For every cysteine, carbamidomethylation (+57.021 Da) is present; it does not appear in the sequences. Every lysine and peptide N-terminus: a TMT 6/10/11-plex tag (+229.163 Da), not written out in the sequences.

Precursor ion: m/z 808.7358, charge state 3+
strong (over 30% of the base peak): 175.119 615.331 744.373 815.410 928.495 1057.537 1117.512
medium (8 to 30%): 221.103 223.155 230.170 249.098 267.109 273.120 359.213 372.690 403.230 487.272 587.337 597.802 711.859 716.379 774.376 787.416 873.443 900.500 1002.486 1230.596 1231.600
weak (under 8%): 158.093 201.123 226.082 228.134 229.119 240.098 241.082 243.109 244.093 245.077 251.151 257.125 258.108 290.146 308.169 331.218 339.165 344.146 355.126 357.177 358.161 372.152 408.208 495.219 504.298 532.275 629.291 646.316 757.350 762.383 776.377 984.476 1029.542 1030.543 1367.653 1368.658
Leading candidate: EQQEAIEHIDEVQNEIDR
Match confidence: 99%
Lower-ranked matches: nothing close
Modifications: only the fixed ones
Formula: C98[13C]4H163N28[15N]O39
Calculated mass: 2423.1768 Da
Precursor error: +3.6 ppm
Backbone bonds with an ion: 17 of 17
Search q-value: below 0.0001
Observed mass: 2423.186 Da
Order not fixed by the main ion series: none
Peak identities:
- y1+, 175.119
- y2+, 290.146
- y3+, 403.230
- y4+, 532.275
- y5+, 646.316
- y6+, 774.376
- y7+, 873.443
- y8+, 1002.486
- y9+, 1117.512
- y10+, 1230.596
- y11+, 1367.653
- b1+, 359.213
- b2+, 487.272
- b3+, 615.331
- b4+, 744.373
- b5+, 815.410
- b6+, 928.495
- b7+, 1057.537
- b8++, 597.802
- b10++, 711.859
- b11++, 776.377
- y1-NH3+, 158.093
- y2-NH3+, 273.120
- y5-NH3+, 629.291
- y6-NH3+, 757.350
- y8-H2O+, 984.476
- a1+, 331.218
- a3+, 587.337
- a4+, 716.379
- a5+, 787.416
- a6+, 900.500
- a7+, 1029.542
- internal ID-CO, 201.123
- internal HI-CO, 223.155
- internal NE-H2O, 226.082
- internal VQ, 228.134
- internal ID, 229.119
- internal QE-H2O, 240.098
- internal QN, 243.109
- internal NE, 244.093
- internal DE, 245.077
- internal EH-H2O, 249.098
- internal HI, 251.151
- internal QQ, 257.125
- internal QE, 258.108
- internal EH, 267.109
- internal EVQ-H2O, 339.165
- internal DEV, 344.146
- internal EVQ, 357.177
- internal IDE, 358.161
- internal QNE, 372.152
- internal EHID, 495.219
- whole tag, 230.170
- a7+ isotope, 1030.543
- y10+ isotope, 1231.600
- y11+ isotope, 1368.658

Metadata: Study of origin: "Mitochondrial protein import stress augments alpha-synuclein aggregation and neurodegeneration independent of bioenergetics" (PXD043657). Source species: Mus musculus. Experimental condition: material: spinal cord, Triton X-100 insoluble fraction; extract: 0.5% Triton X-100 insoluble fraction. The proteins underwent trypsin digestion. The spectra were recorded on Orbitrap Fusion Lumos.